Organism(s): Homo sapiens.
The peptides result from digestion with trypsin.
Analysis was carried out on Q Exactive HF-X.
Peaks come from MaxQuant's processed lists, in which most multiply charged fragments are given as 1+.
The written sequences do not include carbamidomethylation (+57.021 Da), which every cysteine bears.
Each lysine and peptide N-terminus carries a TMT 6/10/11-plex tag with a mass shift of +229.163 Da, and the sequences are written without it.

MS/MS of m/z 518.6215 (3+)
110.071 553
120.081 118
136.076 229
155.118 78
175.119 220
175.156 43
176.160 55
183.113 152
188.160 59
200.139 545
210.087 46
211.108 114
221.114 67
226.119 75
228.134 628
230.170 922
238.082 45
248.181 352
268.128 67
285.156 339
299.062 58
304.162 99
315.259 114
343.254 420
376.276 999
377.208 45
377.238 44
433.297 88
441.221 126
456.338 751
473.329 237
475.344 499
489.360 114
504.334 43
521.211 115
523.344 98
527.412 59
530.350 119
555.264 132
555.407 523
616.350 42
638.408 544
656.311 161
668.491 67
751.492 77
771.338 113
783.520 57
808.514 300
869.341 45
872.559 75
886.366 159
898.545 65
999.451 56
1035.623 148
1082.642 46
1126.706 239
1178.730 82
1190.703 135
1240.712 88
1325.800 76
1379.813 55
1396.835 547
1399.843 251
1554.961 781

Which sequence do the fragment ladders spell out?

A neutral mass of 1552.843 Da follows from the precursor at m/z 518.6215 with charge 3+.

y ions read from the C-terminal end; the starting point is water plus a proton (19.018):
y1 175.119: +156.101 = R
y2 304.162: +129.043 = E
y3 441.221: +137.059 = H
y4 555.264: +114.043 = N
y5 656.311: +101.047 = T
y6 771.338: +115.027 = D
y7 886.366: +115.028 = D
y8 999.451: +113.085 = L/I
Last y -> MH+ (whole peptide): 554.40 = residues not identified by this step

b ladder as read from the N-terminus, with a proton (1.007) as the base:
b1 343.254: +342.247 = L/I with the terminal +229.16
b2 456.338: +113.084 = L/I
b3 555.407: +99.069 = V
b4 668.491: +113.084 = L/I
b5 783.520: +115.029 = D
b6 898.545: +115.025 = D

Peptide matched to the spectrum: ILVLDDTNHER, computed mass 1552.841 Da. The ladders do not distinguish L from I.

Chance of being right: 99%
Peak labels:
cleaved tag 230.170
b2 456.338
immonium H 110.071
b3 555.407
b1 343.254
y1 175.119
y5 656.311
y7 886.366
y4 555.264
y3 441.221
a1 315.259
y6 771.338
y2 304.162
b4 668.491
y3(2+) 221.114
b6 898.545
a3 527.412
b5 783.520
y8 999.451
y7-NH3 869.341